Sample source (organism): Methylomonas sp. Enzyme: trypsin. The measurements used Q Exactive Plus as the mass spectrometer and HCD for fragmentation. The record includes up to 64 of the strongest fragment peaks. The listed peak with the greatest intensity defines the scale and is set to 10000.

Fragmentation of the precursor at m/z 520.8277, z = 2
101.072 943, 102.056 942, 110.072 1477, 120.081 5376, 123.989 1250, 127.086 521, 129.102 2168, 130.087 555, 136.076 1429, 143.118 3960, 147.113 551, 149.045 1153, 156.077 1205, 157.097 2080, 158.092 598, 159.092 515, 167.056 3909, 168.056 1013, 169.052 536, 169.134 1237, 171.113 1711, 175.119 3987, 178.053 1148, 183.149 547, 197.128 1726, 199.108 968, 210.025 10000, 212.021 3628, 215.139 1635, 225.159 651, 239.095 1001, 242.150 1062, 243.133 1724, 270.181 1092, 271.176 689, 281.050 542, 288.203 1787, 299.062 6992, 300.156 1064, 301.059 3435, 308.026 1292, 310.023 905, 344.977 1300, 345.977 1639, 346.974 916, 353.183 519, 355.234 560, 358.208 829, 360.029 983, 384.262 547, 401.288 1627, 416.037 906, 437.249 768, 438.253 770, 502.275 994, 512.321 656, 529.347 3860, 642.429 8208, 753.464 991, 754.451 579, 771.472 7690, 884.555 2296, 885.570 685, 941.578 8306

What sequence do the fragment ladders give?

Precursor (2+) at m/z 520.8277: neutral mass 1039.641 Da.

From the C-terminus, the y series, with water plus one proton (19.018) as its origin:
y1 175.119: +156.101 = R
y2 288.203: +113.084 = L/I
y3 401.288: +113.085 = L/I
y4 529.347: +128.059 = Q
y5 642.429: +113.082 = L/I
y6 771.472: +129.043 = E
y7 884.555: +113.083 = L/I
y8 941.578: +57.023 = G
Intact peptide (MH+) less the final y ion: 99.07 = V

b series read N-terminus first; origin at a proton (1.007):
b ion 157.097: +156.090 = a gap, perhaps R, or G + V
b ion 270.181: +113.084 = L/I

Peptide match VGLELQLLR; calc. mass 1039.639 Da. These steps cannot tell L from I.

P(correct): 0.99
Ion assignments: 101.072 [Imm-Q]; 102.056 [Imm-E]; 129.102 [a(2)]; 157.097 [b(2)]; 158.092 [y(1)-NH3]; 175.119 [y(1)]; 270.181 [b(3)]; 271.176 [y(2)-NH3]; 288.203 [y(2)]; 300.156 [int(GLE)]; 355.234 [int(LQL)]; 384.262 [y(3)-NH3]; 401.288 [y(3)]; 529.347 [y(4)]; 642.429 [y(5)]; 754.451 [y(6)-NH3]; 771.472 [y(6)]; 884.555 [y(7)]; 941.578 [y(8)]